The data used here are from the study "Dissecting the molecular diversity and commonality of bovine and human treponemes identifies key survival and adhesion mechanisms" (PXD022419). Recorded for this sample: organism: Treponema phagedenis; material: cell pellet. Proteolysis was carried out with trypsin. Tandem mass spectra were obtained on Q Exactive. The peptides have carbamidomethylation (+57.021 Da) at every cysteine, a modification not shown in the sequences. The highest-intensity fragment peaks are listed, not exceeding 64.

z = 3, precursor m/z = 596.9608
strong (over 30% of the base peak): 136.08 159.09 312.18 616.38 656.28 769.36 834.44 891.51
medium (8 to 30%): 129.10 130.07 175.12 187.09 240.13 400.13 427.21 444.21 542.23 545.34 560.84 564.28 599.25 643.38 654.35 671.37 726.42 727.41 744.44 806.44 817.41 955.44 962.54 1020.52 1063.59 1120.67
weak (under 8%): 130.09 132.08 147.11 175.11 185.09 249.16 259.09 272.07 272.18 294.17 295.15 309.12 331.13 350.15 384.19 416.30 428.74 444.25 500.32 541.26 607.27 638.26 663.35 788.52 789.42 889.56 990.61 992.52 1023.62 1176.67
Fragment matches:
- y1 +R, 175.12
- y2 +H, 312.18
- y3 +D, 427.21
- y4 +N[Deamidated], 542.23
- y5 +G, 599.25
- y6 +G, 656.28
- y7 +I, 769.36
- y8 +W, 955.44
- b4, 444.25
- b6 +NL, 671.37
- b7 +Y, 834.44
- b8 +W, 1020.52
- y2-18, 294.17
- y2-17, 295.15
- y6-18, 638.26
- b5-17, 541.26
- b6-17, 654.35
- b7-17, 817.41
- a6, 643.38
- a7, 806.44
- a8, 992.52
- TDN internal, 331.13
- YW internal, 350.15
- TDNL internal, 444.21
- immonium Y, 136.08
- immonium W, 159.09
Sequence: KVTDNLYWIGGN[Deamidated]DHR
Conf.: near certain
Modified residues: deamidation on N12
Elemental formula: C79H117N23O25
Monoisotopic mass: 1787.8591 Da
Error: +0.8 ppm
Bond coverage: 10 of 14
Precursor neutral mass: 1787.861 Da